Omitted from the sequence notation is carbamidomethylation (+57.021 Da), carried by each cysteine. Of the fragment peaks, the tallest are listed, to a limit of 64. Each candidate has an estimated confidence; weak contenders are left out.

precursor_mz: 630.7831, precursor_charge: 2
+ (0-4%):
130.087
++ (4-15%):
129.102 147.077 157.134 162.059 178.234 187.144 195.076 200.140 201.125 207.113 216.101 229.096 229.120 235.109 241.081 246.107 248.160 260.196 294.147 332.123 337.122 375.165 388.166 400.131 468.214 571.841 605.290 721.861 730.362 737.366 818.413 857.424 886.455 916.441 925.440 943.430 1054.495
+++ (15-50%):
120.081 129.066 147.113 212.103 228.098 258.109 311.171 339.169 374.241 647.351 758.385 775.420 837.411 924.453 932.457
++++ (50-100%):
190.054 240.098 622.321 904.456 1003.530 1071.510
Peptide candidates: {"[Acetyl]-M[Oxidation]FSTNPNYTK": "secure, 99%"}
Elemental formula: C55H81N13O19S
Precursor error: +1.9 ppm
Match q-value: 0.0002
Measured neutral mass: 1259.552 Da
Annotation: Imm-F (120.081) | y1-H2O (129.102) | y1-NH3 (130.087) | y1 (147.113) | a1 (162.059) | b1 (190.054) | y2 (248.160) | b2 (337.122) | int PNY (375.165) | y5-NH3 (605.290) | y5 (622.321) | y7 (837.411) | y9-NH3 (1054.495) | y9 (1071.510)

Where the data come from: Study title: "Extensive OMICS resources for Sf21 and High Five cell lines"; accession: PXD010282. Species in the dataset: Spodoptera frugiperda and Trichoplusia ni. Conditions of this sample: strain: High Five; material: cells; extract: tryptic peptides, high pH reversed-phase prefractionated; method: MaxQuant Andromeda peak list, HCD FTMS. The protein sample was treated with trypsin for digestion. The peak lists were processed by MaxQuant, which moves fragments of known charge to their 1+ m/z.